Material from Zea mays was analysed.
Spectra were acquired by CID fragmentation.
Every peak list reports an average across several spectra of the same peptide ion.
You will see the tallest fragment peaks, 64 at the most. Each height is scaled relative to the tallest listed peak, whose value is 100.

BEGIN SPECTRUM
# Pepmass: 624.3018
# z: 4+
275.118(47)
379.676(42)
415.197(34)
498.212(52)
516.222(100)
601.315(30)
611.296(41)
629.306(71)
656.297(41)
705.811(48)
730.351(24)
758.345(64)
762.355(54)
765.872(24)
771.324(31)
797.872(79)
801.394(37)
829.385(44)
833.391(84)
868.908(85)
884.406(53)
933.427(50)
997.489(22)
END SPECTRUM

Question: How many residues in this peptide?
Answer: 23 residues.

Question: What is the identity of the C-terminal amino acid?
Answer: Lysine (K)

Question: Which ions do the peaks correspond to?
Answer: y6 656.297, y7 +D 771.324, y8 +L 884.406, y9 +I 997.489, y12^2 +M[Oxidation]EH 705.811, y13^2 +I 762.355, y14^2 +A 797.872, y15^2 +A 833.391, y16^2 +A 868.908, y17^2 +E 933.427, b2 +HH 275.118, b5 +PGS 516.222, b6 +I 629.306, b7 +E 758.345, b7^2 379.676, b8 +A 829.385, b8^2 415.197, y14-CH4SO^2 765.872, b5-H2O 498.212, b6-H2O 611.296, a6 601.315, a7 730.351, a8 801.394

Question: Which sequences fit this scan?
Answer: {"HHPGSIEAAAIM[Oxidation]EHILDGSSFMK": "99%"}

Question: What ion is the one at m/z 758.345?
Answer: m/z 758.345 corresponds to b7, i.e. the first 7 residues (HHPGSIE), charge 1+.

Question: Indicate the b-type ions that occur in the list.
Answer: b2, b5, b6, b7 and b8.

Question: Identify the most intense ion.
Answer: m/z 516.222 represents b5, namely the first 5 residues (HHPGS), charge 1+.

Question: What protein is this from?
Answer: Phenylalanine/tyrosine ammonia-lyase (PAL1, Q8VXG7), residues 297 to 319.